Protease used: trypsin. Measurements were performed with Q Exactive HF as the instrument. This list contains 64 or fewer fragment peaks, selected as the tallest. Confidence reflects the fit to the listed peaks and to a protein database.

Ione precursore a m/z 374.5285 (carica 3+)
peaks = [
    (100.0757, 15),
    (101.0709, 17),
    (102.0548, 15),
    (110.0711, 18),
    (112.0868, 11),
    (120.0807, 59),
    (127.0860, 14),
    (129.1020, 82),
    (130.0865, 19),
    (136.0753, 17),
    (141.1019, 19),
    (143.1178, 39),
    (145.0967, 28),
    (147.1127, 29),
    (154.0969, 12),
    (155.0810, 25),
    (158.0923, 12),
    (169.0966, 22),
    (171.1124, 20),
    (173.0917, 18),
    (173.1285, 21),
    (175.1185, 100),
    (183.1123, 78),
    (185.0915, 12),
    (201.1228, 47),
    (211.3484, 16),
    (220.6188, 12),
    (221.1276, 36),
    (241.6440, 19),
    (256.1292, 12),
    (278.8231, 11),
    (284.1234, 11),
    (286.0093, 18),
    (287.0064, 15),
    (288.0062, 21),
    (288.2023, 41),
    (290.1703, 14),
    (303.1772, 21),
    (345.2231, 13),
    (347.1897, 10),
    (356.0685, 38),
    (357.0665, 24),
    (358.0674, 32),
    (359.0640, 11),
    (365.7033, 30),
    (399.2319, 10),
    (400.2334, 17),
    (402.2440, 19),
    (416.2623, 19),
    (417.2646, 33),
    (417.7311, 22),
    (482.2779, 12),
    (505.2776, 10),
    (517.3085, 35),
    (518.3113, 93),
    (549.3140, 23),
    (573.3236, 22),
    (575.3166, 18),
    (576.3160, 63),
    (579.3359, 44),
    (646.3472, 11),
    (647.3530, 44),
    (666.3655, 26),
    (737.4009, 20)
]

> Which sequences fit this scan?
ATDPASPHIGR
Posterior probability: 99%

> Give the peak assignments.
110.0711  imm(H)
112.0868  imm(R-NH3)
145.0967  a_2
155.0810  b_2-H2O
158.0923  y_1-NH3
173.0917  b_2
175.1185  y_1
241.6440  y_4++
256.1292  internal PAS
278.8231  y_8+++
284.1234  internal DPA
290.1703  y_5++
345.2231  y_3
417.7311  y_8++
482.2779  y_4
579.3359  y_5
666.3655  y_6
737.4009  y_7